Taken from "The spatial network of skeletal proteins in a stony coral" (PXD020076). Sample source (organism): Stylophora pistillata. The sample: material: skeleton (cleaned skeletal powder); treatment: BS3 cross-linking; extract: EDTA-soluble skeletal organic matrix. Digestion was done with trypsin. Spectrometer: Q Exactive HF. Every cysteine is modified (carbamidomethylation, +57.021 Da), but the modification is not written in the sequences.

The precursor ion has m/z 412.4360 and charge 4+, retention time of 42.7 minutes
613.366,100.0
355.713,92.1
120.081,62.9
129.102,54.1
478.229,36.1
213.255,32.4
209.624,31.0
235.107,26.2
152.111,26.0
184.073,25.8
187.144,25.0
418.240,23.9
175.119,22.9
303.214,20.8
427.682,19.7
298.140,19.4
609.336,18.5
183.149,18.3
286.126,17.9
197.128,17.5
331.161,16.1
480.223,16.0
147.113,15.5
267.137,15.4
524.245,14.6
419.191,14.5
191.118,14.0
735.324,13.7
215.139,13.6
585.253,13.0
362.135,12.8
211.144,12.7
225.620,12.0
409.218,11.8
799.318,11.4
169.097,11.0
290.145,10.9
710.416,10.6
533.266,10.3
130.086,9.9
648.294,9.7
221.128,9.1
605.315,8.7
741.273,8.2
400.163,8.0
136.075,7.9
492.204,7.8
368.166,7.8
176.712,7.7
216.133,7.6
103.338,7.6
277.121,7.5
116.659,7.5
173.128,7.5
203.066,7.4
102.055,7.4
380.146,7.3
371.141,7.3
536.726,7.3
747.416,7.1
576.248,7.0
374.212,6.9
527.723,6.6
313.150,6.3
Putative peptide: SKDFPAEISDDDRK, carrying an aluminium ion in place of three protons (+23.958 Da) at an undetermined site
Reliability: highly likely, 90%
Lower-ranked matches: nothing close
Measured neutral mass: 1645.715 Da
Labelled peaks:
120.081 → imm F
129.102 → y1-H2O
130.086 → y1-NH3
147.113 → y1
152.111 → y2^2
209.624 → y3^2
216.133 → b2
267.137 → y4^2
303.214 → y2
313.150 → b3-H2O
331.161 → b3
368.166 → y6^2
400.163 → b7^2
418.240 → y3
478.229 → b4
492.204 → y8-H2O^2
527.723 → y9-H2O^2
533.266 → y4
536.726 → y9^2
576.248 → y10-H2O^2
585.253 → y10^2
648.294 → y5
735.324 → y6
799.318 → b7